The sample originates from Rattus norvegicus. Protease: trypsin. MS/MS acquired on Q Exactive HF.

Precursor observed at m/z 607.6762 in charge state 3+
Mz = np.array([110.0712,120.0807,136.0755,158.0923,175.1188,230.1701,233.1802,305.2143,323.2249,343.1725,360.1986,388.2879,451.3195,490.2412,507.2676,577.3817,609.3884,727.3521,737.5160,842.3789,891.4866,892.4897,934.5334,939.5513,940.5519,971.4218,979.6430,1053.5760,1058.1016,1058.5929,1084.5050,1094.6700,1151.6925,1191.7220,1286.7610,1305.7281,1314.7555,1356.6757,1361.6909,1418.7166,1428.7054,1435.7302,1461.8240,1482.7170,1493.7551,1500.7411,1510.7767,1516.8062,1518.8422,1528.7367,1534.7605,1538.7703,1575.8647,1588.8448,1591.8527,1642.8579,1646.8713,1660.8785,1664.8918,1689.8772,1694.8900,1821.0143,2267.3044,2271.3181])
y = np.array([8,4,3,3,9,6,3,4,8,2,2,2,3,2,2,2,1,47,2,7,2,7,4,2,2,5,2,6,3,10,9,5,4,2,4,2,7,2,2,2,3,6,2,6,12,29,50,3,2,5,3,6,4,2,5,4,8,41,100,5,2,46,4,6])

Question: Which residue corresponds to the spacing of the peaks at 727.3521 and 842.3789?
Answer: Taking the difference yields 115.0268, in agreement with aspartate (D), residue mass 115.0269.

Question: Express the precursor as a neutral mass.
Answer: Evaluating 3 × (m/z − 1.00728) gives 1820.007 Da.

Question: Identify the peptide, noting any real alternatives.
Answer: (tmtpro)-K(tmtpro)LEDGYFGGAR [0.99]

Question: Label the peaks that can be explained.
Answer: {"y1": 175.1188, "y4": 360.1986, "y5": 507.2676, "y7": 727.3521, "y8": 842.3789, "y9": 971.4218, "y10": 1084.5050, "b1": 737.5160, "b3": 979.6430, "b4": 1094.6700, "b5": 1151.6925, "b6": 1314.7555, "b7": 1461.8240, "b8": 1518.8422, "b9": 1575.8647, "y1-NH3": 158.0923, "y4-NH3": 343.1725, "y5-NH3": 490.2412, "a6": 1286.7610, "p": 1821.0143, "imm(F)": 120.0807, "imm(Y)": 136.0755, "whole tag": 305.2143}